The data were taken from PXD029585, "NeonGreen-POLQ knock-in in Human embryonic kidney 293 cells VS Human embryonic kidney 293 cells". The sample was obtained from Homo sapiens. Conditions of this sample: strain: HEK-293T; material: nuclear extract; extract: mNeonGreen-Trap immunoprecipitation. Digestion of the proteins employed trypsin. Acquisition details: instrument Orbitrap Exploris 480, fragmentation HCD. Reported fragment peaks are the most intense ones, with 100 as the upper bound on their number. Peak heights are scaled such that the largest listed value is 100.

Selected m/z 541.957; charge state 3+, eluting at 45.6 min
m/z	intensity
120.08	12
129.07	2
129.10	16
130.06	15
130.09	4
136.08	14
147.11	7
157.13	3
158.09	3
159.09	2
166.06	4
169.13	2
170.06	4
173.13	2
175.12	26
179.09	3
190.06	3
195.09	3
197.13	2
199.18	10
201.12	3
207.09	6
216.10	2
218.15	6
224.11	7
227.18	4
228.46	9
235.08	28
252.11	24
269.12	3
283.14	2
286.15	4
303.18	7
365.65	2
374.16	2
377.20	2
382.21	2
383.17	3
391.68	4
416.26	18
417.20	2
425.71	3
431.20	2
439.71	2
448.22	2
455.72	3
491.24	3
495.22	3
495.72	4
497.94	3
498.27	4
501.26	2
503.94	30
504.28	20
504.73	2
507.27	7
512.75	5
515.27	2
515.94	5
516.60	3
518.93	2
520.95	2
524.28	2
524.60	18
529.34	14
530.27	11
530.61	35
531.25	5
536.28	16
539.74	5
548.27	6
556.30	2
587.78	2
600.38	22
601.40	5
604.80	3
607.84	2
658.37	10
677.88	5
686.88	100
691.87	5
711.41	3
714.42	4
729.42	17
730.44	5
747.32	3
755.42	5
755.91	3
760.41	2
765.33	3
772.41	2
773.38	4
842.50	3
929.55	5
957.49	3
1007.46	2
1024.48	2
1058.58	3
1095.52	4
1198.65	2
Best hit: NHGTRESLEALLQR (99%)
PTMs: none
Chemical formula: C67H114N24O23
Cleavages seen: 13 of 13
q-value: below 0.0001
From protein: Pre-mRNA-processing factor 6 (PRPF6, O94906)
Position in protein: 586-599
Precursor neutral mass: 1622.849 Da
Peak labels:
* 158.09 = y1-NH3
* 173.13 = int. SL-CO
* 175.12 = y1
* 195.09 = int. HG
* 199.18 = int. LL-CO
* 201.12 = int. SL
* 224.11 = a2
* 227.18 = int. LL
* 235.08 = b2-NH3
* 252.11 = b2
* 286.15 = y2-NH3
* 303.18 = y2
* 383.17 = b7-NH3²⁺
* 391.68 = b7²⁺
* 416.26 = y3
* 439.71 = b8-NH3²⁺
* 448.22 = b8²⁺
* 503.94 = y13³⁺
* 512.75 = b9²⁺
* 529.34 = y4
* 536.28 = parent-NH3³⁺
* 548.27 = b10²⁺
* 600.38 = y5
* 604.80 = b11²⁺
* 607.84 = y10²⁺
* 658.37 = y11²⁺
* 677.88 = y12-H2O²⁺
* 686.88 = y12²⁺
* 711.41 = y6-H2O
* 729.42 = y6
* 765.33 = b7-NH3
* 842.50 = y7
* 929.55 = y8
* 1007.46 = b9-NH3
* 1024.48 = b9
* 1058.58 = y9
* 1095.52 = b10